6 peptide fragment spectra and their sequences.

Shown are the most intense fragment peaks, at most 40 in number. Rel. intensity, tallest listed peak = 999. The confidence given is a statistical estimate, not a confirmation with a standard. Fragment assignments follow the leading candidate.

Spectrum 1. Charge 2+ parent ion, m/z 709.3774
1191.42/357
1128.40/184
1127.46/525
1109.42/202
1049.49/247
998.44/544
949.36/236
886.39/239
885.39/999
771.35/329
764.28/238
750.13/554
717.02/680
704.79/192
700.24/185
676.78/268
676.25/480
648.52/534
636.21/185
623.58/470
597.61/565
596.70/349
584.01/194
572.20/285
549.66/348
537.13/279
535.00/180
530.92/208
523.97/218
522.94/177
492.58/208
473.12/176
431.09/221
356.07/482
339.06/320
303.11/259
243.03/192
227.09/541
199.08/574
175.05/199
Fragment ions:
a2: 199.08
b2: 227.09
b3: 356.07
y10: 1191.42
y10^2: 596.70
y4: 537.13
y6: 764.28
y8: 949.36
y1: 175.05
y5: 636.21
parent-H2O^2: 700.24
Proposed peptide: IIELNAQVM[Oxidation]QSR, 99%
PTMs: oxidation on M9
Formula: C59H104N18O20S
Calculated monoisotopic mass: 1416.7395 Da
Intensity explained: 27%
Bond coverage: 7 of 11
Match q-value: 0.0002

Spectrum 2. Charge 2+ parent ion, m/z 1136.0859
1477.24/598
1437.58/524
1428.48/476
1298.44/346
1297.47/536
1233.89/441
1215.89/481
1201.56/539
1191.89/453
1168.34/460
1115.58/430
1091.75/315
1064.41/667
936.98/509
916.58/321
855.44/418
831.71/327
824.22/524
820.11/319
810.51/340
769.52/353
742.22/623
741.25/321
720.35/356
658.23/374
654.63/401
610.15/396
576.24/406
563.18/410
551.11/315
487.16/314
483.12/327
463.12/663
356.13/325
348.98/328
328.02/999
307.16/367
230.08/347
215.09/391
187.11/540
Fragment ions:
y4: 463.12
a2: 187.11
y15^2: 936.98
y5: 576.24
b2: 215.09
y3: 348.98
Proposed peptide: TILAPIKDWLDNWEINDSK, 90%
PTMs: none
Formula: C104H159N25O32
Calculated monoisotopic mass: 2270.1583 Da
Intensity explained: 16%
Bond coverage: 5 of 18
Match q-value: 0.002

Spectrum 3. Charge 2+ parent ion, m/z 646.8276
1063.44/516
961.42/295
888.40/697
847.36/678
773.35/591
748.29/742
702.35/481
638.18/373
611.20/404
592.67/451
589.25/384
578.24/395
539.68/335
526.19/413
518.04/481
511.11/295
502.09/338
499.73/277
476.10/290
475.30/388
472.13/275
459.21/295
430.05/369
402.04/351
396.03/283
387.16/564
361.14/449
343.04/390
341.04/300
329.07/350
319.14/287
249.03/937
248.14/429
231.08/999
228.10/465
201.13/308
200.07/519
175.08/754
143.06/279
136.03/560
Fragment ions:
a2: 249.03
y8: 888.40
y7: 773.35
y7^2 or b3-H2O: 387.16
y6: 702.35
y3: 361.14
y2: 248.14
y4: 475.30
b4-H2O: 502.09
y9-H2O^2: 499.73
Proposed peptide: EFQDANLNLTK, 99%
PTMs: none
Formula: C56H89N15O20
Calculated monoisotopic mass: 1291.6408 Da
Intensity explained: 29%
Bond coverage: 6 of 10
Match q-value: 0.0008

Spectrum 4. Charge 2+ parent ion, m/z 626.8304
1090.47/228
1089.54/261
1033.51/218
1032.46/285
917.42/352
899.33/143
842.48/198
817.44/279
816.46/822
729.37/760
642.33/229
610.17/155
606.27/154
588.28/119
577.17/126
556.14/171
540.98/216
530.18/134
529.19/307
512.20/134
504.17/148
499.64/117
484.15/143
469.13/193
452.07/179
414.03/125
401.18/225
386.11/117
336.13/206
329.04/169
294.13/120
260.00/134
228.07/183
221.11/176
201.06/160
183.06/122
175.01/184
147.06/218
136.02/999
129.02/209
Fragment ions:
y7: 816.46
y6: 729.37
y8: 917.42
y4: 529.19
y9: 1032.46
y7+i: 817.44
y10: 1089.54
y5: 642.33
y10+i: 1090.47
y3: 401.18
y9+i: 1033.51
b3: 336.13
y1: 175.01
b2: 221.11
y4-NH3: 512.20
y4+i: 530.18
Proposed peptide: YGDTSSLQILR, 99%
PTMs: none
Formula: C54H89N15O19
Calculated monoisotopic mass: 1251.6459 Da
Intensity explained: 51%
Bond coverage: 9 of 10
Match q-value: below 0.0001

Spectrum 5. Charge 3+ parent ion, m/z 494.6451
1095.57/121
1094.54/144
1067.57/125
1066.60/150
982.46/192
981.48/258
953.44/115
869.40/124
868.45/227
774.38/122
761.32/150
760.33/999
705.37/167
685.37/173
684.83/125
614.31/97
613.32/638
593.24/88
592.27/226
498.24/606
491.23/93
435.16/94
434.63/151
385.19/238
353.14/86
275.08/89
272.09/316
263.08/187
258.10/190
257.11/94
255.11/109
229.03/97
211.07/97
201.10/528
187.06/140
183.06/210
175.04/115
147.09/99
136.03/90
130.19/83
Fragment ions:
b9: 981.48
b6: 592.27
a2: 183.06
b9+i: 982.46
y2-NH3: 258.10
y12^2: 685.37
b7: 705.37
b10: 1094.54
b10+i: 1095.57
y1: 147.09
b2: 211.07
y2-H2O: 257.11
b9^2: 491.23
imm(Y): 136.03
y2: 275.08
b6+i: 593.24
b7^2: 353.14
Proposed peptide: IPARPGLLYLIQK, 95%; IPARPGLYLLIQK, 5%
PTMs: none
Formula: C71H120N18O16
Calculated monoisotopic mass: 1480.9130 Da
Intensity explained: 30%
Bond coverage: 8 of 12
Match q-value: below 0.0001

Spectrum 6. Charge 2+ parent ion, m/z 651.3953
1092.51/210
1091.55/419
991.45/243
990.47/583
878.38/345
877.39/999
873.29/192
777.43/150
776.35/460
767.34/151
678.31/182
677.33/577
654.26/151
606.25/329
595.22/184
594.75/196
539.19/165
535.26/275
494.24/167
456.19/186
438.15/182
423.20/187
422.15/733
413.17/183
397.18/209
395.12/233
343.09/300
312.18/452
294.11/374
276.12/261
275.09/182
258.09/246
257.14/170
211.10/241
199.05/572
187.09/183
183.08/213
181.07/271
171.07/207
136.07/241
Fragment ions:
y8: 877.39
y3: 422.15
y9: 990.47
y6: 677.33
y7: 776.35
b3: 312.18
y10: 1091.55
b3-H2O: 294.11
y8+i: 878.38
y5: 606.25
y4: 535.26
y2-NH3: 258.09
y9+i: 991.45
b2: 211.10
a2: 183.08
y10+i: 1092.51
a4: 397.18
y11^2: 594.75
y3+i: 423.20
y2: 275.09
y2-H2O: 257.14
b8: 767.34
y7+i: 777.43
Proposed peptide: IPTITVAAIFQK, 99%
PTMs: none
Formula: C62H104N14O16
Calculated monoisotopic mass: 1300.7755 Da
Intensity explained: 67%
Bond coverage: 10 of 11
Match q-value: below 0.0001

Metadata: Taxonomy: Trichodesmium erythraeum IMS101. Trichodesmium erythraeum IMS101 was grown under replete, iron-limited, phosphorus-limited and Fe/P co-limited conditions. Cell lines had been selected under 380 or 750 ppm CO2 for about 7 years. The study compares label-free proteomes across nutrient and CO2 treatments with three biological replicates each. Sample details: strain: IMS101. The enzyme used for digestion was trypsin. MS used: Orbitrap Fusion. MS2 resolution: low (0.5 m/z tolerance).